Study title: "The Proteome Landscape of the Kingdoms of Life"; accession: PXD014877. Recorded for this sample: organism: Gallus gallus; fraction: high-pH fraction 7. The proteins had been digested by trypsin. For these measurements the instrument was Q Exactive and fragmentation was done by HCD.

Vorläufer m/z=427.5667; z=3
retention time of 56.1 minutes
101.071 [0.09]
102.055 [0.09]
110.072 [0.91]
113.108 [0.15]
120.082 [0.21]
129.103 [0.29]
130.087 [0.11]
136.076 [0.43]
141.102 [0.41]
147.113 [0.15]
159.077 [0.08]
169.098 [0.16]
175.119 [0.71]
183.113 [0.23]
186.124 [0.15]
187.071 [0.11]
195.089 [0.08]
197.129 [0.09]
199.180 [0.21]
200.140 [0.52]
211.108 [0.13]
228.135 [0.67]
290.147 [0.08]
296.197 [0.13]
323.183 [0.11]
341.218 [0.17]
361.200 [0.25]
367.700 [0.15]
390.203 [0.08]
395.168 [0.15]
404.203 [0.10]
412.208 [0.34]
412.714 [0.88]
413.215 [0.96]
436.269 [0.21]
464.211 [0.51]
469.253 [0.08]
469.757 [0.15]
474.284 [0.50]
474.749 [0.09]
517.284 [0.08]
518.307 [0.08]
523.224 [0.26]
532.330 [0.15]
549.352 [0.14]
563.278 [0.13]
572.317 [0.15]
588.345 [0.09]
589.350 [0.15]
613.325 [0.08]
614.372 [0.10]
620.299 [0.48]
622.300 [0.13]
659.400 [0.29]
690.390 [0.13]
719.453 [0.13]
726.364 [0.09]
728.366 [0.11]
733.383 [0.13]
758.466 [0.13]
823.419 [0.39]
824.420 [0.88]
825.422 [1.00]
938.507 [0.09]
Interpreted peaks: y1 at 175.119, y2 at 361.200, y3 at 474.284, y4 at 659.400, y5 at 758.466, y9 2+ at 572.317, b2 at 195.089, b4 at 395.168, b5 at 523.224, b6 at 622.300, b7 2+ at 404.203, Imm-Q at 101.071, Imm-E at 102.055, Imm-H at 110.072
Leading candidate: HGEAQVK[Carbamidomethyl]IWR
Conf.: strong, 90%
Competing matches: -
Elemental formula: C57H89N19O15
Precursor error: -0.2 ppm
Bond coverage: 8 of 9
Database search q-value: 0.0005
Residues the ladder does not order: E3-A4